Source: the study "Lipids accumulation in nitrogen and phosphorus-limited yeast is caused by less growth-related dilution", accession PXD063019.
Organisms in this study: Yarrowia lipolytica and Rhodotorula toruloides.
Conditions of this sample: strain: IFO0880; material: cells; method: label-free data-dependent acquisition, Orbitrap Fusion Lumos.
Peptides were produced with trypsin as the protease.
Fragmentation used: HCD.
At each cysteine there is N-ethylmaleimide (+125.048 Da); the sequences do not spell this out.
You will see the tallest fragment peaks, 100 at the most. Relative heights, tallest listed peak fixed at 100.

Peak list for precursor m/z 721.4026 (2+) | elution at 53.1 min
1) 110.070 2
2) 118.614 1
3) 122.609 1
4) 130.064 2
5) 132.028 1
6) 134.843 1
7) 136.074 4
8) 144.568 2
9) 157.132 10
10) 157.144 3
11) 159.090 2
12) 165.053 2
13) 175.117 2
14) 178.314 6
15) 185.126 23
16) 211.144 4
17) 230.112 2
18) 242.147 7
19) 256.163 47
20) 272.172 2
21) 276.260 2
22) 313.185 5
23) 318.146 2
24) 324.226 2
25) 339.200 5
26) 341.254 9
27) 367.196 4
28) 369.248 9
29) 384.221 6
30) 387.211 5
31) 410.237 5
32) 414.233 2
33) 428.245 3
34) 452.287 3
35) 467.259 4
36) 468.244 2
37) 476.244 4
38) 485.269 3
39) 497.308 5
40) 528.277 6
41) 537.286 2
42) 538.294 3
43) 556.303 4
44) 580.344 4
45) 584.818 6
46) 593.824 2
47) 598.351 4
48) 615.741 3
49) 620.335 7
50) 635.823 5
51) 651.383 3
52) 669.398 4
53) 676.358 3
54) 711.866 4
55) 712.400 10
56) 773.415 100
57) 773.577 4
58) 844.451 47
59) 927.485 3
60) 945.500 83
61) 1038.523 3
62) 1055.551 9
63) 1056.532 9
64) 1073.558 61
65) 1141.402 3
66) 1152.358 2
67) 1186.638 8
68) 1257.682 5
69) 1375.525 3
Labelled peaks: 773.415 y7, 945.500 y9, 1073.558 y10, 844.451 y8, 256.163 b3, 185.126 b2, 157.132 a2, 712.400 precursor-H2O++, 1056.532 y10-NH3, 1055.551 y10-H2O, 341.254 a4, 369.248 b4, 1186.638 y11, 620.335 y12-H2O++, 584.818 y11-H2O++, 528.277 y10-H2O++, 384.221 internal AALQ, 497.308 b5, 313.185 internal ALQ, 387.211 y7++, 1257.682 y12, 598.351 b6, 580.344 b6-H2O, 669.398 b7, 476.244 y4, 651.383 b7-H2O, 676.358 y6, 927.485 y9-H2O, 414.233 internal ALQT, 537.286 y10++, 230.112 internal QT, 593.824 y11++, 175.117 y1
Assignment: LAALQTAPSLETAR (0.99)
Modifications: none
Calculated monoisotopic mass: 1440.7936 Da
Intensity explained: 82%
Bonds covered: 9 of 13
Precursor neutral mass: 1440.791 Da
Order not fixed by the main ion series: L1-A2, S9-L10, E11-A13